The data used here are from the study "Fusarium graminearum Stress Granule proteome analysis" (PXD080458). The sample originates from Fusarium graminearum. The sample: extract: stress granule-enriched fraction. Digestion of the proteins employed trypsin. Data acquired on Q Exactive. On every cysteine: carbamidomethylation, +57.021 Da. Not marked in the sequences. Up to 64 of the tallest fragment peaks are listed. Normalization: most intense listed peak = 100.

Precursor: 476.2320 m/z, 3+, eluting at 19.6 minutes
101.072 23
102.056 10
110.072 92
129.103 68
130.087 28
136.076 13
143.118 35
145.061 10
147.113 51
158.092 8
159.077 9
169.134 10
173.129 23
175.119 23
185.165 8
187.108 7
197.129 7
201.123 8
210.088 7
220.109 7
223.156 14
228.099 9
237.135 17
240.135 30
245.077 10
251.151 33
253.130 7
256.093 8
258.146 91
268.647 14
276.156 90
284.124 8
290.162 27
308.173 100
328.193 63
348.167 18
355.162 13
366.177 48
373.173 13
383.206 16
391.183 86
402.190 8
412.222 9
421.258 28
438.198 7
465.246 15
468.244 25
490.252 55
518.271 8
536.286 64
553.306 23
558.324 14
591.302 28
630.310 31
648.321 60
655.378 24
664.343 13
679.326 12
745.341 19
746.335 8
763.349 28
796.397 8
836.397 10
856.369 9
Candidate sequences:
1. AVHLDQDGTVDEK | 99%
Error: +0.4 ppm
Intensity explained: 75%
Backbone bonds with an ion: 10 of 12
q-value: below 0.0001
Protein: Uncharacterized protein (FUG_LOCUS257747, A0A2H3G442)
Protein positions: 79-91
Protein's organism: Gibberella zeae
Precursor neutral mass: 1425.674 Da
Stretches of unproven order: A1-H3
Annotation: 101.072 [immonium Q], 102.056 [immonium E], 110.072 [immonium H], 129.103 [y1-18], 130.087 [y1-17], 143.118 [a2], 147.113 [y1], 159.077 [GT internal], 173.129 [TV-28 internal], 201.123 [TV internal], 223.156 [HL-28 internal], 237.135 [VH internal], 245.077 [DE internal], 251.151 [HL internal], 258.146 [y2-18], 268.647 [b5^2], 276.156 [y2], 290.162 [b3-18], 308.173 [b3], 366.177 [HLD internal], 373.173 [y3-18], 391.183 [y3], 421.258 [b4], 465.246 [VHLD internal], 490.252 [y4], 518.271 [b5-18], 536.286 [b5], 591.302 [y5], 630.310 [y6-18], 648.321 [y6], 664.343 [b6], 745.341 [y7-18], 763.349 [y7], 836.397 [b8]